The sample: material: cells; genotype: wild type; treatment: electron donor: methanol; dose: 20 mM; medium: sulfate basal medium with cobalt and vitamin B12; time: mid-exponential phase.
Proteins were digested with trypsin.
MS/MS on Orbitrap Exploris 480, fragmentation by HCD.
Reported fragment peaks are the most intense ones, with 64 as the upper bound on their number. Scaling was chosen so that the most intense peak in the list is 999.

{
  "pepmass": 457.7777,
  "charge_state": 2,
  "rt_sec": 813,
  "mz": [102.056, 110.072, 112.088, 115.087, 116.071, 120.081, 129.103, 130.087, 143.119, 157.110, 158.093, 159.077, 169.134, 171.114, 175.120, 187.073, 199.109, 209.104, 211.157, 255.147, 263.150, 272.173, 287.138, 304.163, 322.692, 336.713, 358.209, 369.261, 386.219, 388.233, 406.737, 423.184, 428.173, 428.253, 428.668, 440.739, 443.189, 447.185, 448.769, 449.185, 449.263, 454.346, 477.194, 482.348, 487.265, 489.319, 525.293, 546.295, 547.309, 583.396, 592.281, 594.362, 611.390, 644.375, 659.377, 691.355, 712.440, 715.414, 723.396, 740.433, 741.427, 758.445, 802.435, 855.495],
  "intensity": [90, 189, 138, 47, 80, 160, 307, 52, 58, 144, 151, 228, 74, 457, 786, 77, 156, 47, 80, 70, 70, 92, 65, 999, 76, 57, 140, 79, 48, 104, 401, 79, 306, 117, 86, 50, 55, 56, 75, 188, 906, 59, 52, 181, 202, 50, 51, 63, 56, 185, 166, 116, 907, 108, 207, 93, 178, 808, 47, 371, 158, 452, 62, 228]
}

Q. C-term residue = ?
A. Arginine (R).

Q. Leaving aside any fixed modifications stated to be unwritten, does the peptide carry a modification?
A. None.

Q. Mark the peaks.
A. [(175.12, "y1"), (304.16, "y2"), (546.30, "y4"), (659.38, "y5"), (758.45, "y6"), (369.26, "b3"), (482.35, "b4"), (611.39, "b5"), (740.43, "b6"), (157.11, "y1-H2O"), (158.09, "y1-NH3"), (287.14, "y2-NH3"), (594.36, "b5-NH3"), (583.40, "a5"), (712.44, "a6"), (448.77, "parent-H2O^2"), (449.26, "parent-NH3^2"), (102.06, "imm(E)"), (112.09, "imm(R-NH3)")]

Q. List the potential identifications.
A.
1) RVLLEER	0.99

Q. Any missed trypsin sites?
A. Total missed: 1 (after R1).

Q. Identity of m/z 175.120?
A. The peak at m/z 175.120 belongs to y1, i.e. the last residue (R), charge 1+.

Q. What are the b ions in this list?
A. b3, b4, b5 and b6.